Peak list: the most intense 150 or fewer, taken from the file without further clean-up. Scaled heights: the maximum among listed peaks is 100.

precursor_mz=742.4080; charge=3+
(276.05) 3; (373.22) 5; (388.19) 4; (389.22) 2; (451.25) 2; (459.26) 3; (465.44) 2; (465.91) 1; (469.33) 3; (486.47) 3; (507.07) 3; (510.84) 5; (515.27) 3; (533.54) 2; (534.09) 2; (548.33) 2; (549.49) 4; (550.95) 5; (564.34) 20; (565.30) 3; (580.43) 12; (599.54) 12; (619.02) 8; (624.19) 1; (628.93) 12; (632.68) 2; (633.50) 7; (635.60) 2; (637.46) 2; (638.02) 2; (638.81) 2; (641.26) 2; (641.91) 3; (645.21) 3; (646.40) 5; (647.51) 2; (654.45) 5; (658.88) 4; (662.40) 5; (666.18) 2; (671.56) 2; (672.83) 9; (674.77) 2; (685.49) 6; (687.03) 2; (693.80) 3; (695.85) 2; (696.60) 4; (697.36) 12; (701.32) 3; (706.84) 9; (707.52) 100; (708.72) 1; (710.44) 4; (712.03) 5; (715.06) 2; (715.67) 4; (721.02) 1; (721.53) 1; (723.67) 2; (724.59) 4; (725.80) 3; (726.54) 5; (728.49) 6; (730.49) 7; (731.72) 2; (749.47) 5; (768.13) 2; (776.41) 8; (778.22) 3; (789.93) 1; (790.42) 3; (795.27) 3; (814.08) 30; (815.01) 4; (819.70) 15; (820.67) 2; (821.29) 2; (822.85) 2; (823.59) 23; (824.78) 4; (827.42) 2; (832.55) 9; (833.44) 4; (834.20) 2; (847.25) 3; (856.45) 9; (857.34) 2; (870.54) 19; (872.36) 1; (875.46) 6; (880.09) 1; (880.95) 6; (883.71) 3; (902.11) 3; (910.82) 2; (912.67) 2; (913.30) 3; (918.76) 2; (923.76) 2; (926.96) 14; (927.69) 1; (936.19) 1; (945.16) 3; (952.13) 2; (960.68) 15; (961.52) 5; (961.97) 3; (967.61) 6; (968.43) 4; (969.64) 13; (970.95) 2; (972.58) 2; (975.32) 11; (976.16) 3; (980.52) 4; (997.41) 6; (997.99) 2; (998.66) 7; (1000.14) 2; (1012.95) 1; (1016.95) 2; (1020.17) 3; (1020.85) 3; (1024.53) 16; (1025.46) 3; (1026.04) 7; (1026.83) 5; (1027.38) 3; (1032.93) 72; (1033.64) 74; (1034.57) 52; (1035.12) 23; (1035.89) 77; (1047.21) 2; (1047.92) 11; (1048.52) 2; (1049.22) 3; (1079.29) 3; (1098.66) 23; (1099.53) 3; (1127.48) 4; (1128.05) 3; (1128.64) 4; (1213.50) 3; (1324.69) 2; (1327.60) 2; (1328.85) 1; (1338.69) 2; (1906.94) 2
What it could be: {"(tmtpro)-C(cam)DK(tmtpro)DEIQEILPTR": "99%"}
Error: +0.1 ppm | Share of listed intensity explained: 22% | Cleavages seen: 9 of 12 | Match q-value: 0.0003 | Protein match: Rod cGMP-specific 3',5'-cyclic phosphodiesterase subunit beta (Pde6b, P23440) | Position in protein: 458-470 | Precursor neutral mass: 2224.202 Da
Fragment matches: [(373.22, "y3"), (469.33, "y4-NH3"), (486.47, "y4"), (564.34, "b4++"), (580.43, "b2"), (599.54, "y5"), (628.93, "b5++"), (685.49, "b6++"), (728.49, "y6"), (749.47, "b7++"), (814.08, "b8++"), (823.59, "y11++"), (856.45, "y7"), (857.34, "y7 M+1"), (870.54, "b9++"), (926.96, "b10++"), (969.64, "y8"), (975.32, "b11++"), (1098.66, "y9"), (1099.53, "y9 M+1")]

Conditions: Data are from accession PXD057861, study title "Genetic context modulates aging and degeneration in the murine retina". The sample was taken from Mus musculus. Sample details: material: retina; mixed conditions: nine mouse strains at 4, 12 and 18 months, both sexes, plus pooled carrier channel. The protease used was trypsin. The instrument in this experiment was Orbitrap Eclipse; ions were fragmented by CID. Fragment tolerance: 0.5 m/z.